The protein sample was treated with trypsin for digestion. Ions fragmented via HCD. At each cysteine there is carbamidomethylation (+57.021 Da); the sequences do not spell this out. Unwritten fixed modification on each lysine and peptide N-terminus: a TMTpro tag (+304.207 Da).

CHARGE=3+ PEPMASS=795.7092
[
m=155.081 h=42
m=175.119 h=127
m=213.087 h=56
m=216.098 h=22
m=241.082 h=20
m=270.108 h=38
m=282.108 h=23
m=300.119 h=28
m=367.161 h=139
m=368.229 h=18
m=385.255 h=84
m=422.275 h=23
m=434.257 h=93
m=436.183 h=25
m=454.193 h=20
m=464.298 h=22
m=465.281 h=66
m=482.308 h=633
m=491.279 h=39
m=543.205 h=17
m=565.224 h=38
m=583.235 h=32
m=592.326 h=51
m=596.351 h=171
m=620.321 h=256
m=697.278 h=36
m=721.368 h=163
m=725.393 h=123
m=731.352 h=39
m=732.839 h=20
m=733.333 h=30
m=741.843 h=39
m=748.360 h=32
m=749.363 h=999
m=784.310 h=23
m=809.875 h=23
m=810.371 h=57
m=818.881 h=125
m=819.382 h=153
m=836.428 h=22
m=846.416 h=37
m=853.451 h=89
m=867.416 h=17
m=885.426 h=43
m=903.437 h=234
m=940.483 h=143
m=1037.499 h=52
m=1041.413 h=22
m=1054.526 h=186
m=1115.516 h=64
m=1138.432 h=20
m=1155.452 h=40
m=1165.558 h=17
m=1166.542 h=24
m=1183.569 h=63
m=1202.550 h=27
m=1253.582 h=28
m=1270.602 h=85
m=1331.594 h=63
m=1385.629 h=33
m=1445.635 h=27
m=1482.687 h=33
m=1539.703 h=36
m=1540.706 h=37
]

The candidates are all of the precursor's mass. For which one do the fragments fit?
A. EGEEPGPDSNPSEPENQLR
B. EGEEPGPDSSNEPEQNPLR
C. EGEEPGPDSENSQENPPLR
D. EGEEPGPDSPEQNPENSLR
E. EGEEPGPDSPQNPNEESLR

EGEEPGPDSENSQENPPLR, listed as C. For the b and y ions, the match counts are 17 for A, 18 for B, 25 for C, 16 for D and 16 for E.

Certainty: 99%
Ions assigned: int PG at 155.081; y1 at 175.119; int PD at 213.087; int SQ at 216.098; int GPD at 270.108; int PDS-H2O at 282.108; int PDS at 300.119; int PGPD at 367.161; y3-NH3 at 368.229; y3 at 385.255; b1 at 434.257; int PGPDS at 454.193; y4-H2O at 464.298; y4-NH3 at 465.281; y4 at 482.308; b2 at 491.279; int PDSEN at 543.205; int PGPDSE at 583.235; a3 at 592.326; y5 at 596.351; b3 at 620.321; a4 at 721.368; y6 at 725.393; b4-H2O at 731.352; y13-H2O 2+ at 732.839; y13-NH3 2+ at 733.333; y13 2+ at 741.843; b4 at 749.363; y15-H2O 2+ at 809.875; y15-NH3 2+ at 810.371; y15 2+ at 818.881; y15 2+ isotope at 819.382; y7-NH3 at 836.428; b5 at 846.416; y7 at 853.451; b6-H2O at 885.426; b6 at 903.437; y8 at 940.483; y9-NH3 at 1037.499; y9 at 1054.526; b8 at 1115.516; y10-H2O at 1165.558; y10-NH3 at 1166.542; y10 at 1183.569; b9 at 1202.550; y11-NH3 at 1253.582; y11 at 1270.602; b10 at 1331.594; y12 at 1385.629; b11 at 1445.635; y13 at 1482.687; y14 at 1539.703; y14 isotope at 1540.706